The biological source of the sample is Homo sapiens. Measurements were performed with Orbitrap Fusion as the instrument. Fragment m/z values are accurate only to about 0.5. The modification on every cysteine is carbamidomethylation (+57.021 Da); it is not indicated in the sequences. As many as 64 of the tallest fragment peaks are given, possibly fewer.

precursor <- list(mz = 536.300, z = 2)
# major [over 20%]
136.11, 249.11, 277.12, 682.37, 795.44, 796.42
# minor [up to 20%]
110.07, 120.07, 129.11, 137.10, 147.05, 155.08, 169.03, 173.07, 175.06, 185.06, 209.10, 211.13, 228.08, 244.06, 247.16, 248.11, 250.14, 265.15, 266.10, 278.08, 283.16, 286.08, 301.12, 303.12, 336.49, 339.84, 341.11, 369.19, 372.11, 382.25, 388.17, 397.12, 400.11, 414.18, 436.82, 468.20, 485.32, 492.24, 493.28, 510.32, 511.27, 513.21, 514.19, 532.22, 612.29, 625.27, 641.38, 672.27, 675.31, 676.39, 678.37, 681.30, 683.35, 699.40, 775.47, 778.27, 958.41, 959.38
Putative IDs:
- IYIGDQVQK[Label:13C(6)15N(2)], 99%
Elemental formula: C42[13C]6H78N10[15N]2O15; Explained intensity: 66%; Protein match: Exportin-7 (XPO7, Q9UIA9); Position in protein: 560-568; Protein's organism: Homo sapiens
Ions assigned:
m/z 155.08: y1
m/z 283.16: y2
m/z 382.25: y3
m/z 510.32: y4
m/z 625.27: y5
m/z 682.37: y6
m/z 795.44: y7
m/z 958.41: y8
m/z 277.12: b2
m/z 265.15: y2-H2O
m/z 266.10: y2-NH3
m/z 492.24: y4-H2O
m/z 493.28: y4-NH3
m/z 372.11: b3-H2O
m/z 672.27: b6-H2O
m/z 249.11: a2
m/z 136.11: imm(Y)
m/z 511.27: y4 13C
m/z 683.35: y6 13C
m/z 796.42: y7 13C
m/z 959.38: y8 13C